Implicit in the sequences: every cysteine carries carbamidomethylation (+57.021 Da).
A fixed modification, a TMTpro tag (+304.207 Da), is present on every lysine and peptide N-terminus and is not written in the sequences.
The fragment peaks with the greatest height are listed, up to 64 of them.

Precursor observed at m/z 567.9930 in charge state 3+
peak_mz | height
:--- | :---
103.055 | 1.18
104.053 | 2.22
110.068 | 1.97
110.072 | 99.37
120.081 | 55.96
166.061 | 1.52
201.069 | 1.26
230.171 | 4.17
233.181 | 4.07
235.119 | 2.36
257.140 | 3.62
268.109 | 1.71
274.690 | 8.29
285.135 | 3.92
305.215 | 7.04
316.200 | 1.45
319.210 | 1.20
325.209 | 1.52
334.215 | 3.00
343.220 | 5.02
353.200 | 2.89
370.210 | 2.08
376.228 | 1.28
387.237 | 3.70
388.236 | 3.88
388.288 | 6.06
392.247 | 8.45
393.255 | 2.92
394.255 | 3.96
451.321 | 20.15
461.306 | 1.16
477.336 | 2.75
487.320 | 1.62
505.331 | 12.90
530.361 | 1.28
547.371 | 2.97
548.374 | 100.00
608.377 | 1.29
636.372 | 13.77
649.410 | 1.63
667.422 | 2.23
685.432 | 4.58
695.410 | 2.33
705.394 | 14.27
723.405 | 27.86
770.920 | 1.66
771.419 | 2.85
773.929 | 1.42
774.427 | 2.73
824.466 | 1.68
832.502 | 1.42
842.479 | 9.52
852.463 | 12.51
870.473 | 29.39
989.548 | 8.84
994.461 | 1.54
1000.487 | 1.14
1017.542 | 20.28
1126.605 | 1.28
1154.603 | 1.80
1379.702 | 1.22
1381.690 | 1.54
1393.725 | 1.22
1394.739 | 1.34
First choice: SIMSFFHPK
Probability correct: 0.99
PTMs: only the fixed ones | Elemental formula: C68[13C]14H126N14[15N]4O18S | Precursor error: +0.1 ppm | Intensity explained: 87% | Protein's organism: Homo sapiens | Residues whose order the peaks leave open: none
Labelled peaks: {"104.05": "M immonium", "110.07": "H immonium", "120.08": "F immonium", "235.12": "HP internal", "257.14": "FH-CO internal", "274.69": "y2^2", "285.14": "FH internal", "305.22": "whole tag", "343.22": "y3^2", "392.25": "b1", "451.32": "y1", "477.34": "a2", "487.32": "b2-H2O", "505.33": "b2", "530.36": "y2-H2O", "548.37": "y2", "608.38": "a3", "636.37": "b3", "667.42": "y3-H2O", "685.43": "y3", "695.41": "a4", "705.39": "b4-H2O", "723.41": "b4", "832.50": "y4", "842.48": "a5", "852.46": "b5-H2O", "870.47": "b5", "989.55": "a6", "1017.54": "b6", "1126.61": "a7", "1154.60": "b7"}

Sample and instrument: Sample source (organism): Homo sapiens. Sample conditions: material: cells; health: childhood B cell precursor acute lymphoblastic leukemia; extract: soluble protein after heat treatment; fraction: 57. Protease used: trypsin. Spectra were recorded on Q Exactive HF using HCD fragmentation.